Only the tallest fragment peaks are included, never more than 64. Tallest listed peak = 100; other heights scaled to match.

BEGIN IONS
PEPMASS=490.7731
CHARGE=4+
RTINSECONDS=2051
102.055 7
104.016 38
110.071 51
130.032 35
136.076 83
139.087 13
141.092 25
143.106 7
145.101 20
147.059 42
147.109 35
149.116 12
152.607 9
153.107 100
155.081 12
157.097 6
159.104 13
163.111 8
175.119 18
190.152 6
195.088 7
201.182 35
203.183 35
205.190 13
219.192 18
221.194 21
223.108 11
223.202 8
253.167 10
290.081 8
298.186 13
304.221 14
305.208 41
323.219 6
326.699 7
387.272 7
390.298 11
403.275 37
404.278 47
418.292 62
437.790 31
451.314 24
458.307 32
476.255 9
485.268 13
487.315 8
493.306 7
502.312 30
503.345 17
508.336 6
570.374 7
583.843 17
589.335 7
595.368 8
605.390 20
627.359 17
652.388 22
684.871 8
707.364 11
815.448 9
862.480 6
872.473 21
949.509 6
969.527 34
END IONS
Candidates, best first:
1) [iTRAQ8plex]-LC[Propionamide]DSYEIRPGK[iTRAQ8plex] 0.90
Formula: C72[13C]14H142N22[15N]2O25S
Theoretical neutral mass: 1959.0709 Da
Explained intensity: 25%
Cleavages seen: 9 of 10
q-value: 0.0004
Protein match: Heteroous nuclear ribonucleoprotein R (HNRNPR, A0A452FWA5)
Species: Capra hircus
Measured neutral mass: 1959.063 Da
Peak annotations: 136.076 is imm(Y); 418.292 is b1; 437.790 is y5^2; 502.312 is y6^2; 451.314 is y1; 605.390 is y3; 627.359 is y8^2; 583.843 is y7^2; 707.364 is b3; 390.298 is a1; 684.871 is y9^2; 102.055 is imm(E); 493.306 is y6-18^2; 508.336 is y2

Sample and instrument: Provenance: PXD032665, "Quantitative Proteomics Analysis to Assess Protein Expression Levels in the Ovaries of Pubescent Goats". The biological source of the sample is Capra hircus. The sample: strain: Anhui white goat; material: ovary; itraq mix: prepubertal and pubertal ovaries. The protease used was trypsin. Recorded on Q Exactive HF.